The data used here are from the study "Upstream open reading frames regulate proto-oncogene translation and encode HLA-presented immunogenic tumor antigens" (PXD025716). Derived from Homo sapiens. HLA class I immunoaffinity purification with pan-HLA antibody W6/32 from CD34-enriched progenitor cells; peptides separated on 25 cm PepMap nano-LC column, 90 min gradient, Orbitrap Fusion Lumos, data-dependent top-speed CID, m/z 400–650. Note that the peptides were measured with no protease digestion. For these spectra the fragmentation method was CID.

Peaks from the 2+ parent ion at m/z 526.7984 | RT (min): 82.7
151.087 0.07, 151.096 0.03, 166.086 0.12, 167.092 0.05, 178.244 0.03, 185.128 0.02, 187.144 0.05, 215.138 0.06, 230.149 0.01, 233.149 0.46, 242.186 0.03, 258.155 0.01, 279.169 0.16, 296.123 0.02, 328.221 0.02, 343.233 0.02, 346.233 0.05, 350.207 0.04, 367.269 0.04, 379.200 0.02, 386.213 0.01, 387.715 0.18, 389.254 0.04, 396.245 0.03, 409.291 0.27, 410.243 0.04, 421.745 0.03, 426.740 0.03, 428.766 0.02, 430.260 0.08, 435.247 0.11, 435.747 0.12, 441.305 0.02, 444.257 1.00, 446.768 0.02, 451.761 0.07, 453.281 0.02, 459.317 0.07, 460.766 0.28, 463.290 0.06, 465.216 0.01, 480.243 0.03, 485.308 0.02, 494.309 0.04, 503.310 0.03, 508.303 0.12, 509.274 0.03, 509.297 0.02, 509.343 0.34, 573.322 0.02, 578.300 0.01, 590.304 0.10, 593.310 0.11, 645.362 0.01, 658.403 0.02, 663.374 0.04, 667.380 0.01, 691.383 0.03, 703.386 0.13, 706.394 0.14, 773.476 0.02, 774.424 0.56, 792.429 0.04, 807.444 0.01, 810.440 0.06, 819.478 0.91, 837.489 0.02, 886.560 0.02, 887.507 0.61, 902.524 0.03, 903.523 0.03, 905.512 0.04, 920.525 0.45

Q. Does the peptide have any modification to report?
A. Modifications to report: none.

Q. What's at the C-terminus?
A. Phenylalanine [F].

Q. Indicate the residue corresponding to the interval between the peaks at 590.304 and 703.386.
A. The peaks are 113.082 apart, matching leucine or isoleucine (L/I) with residue mass 113.084.

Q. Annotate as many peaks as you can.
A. 166.086 [y1], 185.128 [int LA], 258.155 [b2], 279.169 [y2], 350.207 [y3], 379.200 [b7-NH3²⁺], 386.213 [b3], 387.715 [b7²⁺], 435.747 [b8-NH3²⁺], 444.257 [b8²⁺], 463.290 [y4], 590.304 [b5], 667.380 [y6], 703.386 [b6], 774.424 [b7], 887.507 [b8]

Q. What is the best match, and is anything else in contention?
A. RTQGFLALF (99%)
Likely interfering peptide: KLFGM[Oxidation]IITI (2+, m/z 526.31): 233.149 [y2], 242.186 [b2], 346.233 [y3], 389.254 [b3], 459.317 [y4], 593.310 [b5], 663.374 [y6], 706.394 [b6], 810.440 [y7], 819.478 [b7], 920.525 [b8]